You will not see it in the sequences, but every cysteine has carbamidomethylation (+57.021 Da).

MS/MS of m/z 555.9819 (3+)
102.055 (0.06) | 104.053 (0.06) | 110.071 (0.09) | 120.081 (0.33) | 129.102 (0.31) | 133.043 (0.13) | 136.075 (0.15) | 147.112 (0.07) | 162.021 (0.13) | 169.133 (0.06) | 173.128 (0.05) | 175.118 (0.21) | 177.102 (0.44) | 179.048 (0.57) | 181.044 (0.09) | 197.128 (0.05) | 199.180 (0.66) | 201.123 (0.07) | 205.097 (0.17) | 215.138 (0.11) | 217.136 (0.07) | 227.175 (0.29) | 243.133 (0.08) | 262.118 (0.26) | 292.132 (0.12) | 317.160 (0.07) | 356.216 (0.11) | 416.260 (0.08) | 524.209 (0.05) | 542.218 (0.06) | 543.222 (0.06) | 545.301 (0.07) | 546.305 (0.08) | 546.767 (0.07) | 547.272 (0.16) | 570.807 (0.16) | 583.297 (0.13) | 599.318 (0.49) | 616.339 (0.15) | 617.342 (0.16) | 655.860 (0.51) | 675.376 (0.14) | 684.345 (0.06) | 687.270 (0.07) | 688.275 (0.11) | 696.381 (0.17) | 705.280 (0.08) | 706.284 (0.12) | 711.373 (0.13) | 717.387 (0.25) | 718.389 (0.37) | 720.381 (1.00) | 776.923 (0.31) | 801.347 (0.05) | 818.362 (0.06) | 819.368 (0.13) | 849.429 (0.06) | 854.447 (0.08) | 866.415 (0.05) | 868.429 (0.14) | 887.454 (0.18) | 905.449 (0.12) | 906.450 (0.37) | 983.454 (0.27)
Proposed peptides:
* LLELGPRPDVATQTR, probability 99%
PTMs: none; Molecular formula: C72H124N22O23; Calculated mass: 1664.9210 Da; Cleavages seen: 8 of 14; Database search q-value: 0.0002; Protein: Coatomer subunit alpha (LOC116294130, A0A6P8HXX5); Protein positions: 1128-1142; Observed mass: 1664.924 Da; Order not fixed by the main ion series: P6-R7, P8-D9, V10-T14
Annotation: 175.118 -> y1, 675.376 -> y6, 887.454 -> y8, 570.807 -> y10 2+, 599.318 -> y11 2+, 655.860 -> y12 2+, 720.381 -> y13 2+, 776.923 -> y14 2+, 227.175 -> b2, 356.216 -> b3, 711.373 -> y13-H2O 2+, 199.180 -> a2, 102.055 -> imm(E)
Likely interfering peptide: GFGMTAELQR, charge 2, m/z 555.28; its peaks: 205.097 -> b2, 262.118 -> b3, 416.260 -> y3, 545.301 -> y4, 616.339 -> y5, 717.387 -> y6, 905.449 -> y8

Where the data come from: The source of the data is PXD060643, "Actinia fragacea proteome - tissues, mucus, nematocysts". Species of origin: Actinia fragacea. Recorded for this sample: material: nematocysts; extract: SDT buffer protein extract, trypsin digest. The protein sample was treated with trypsin for digestion. MS instrument: Q Exactive HF.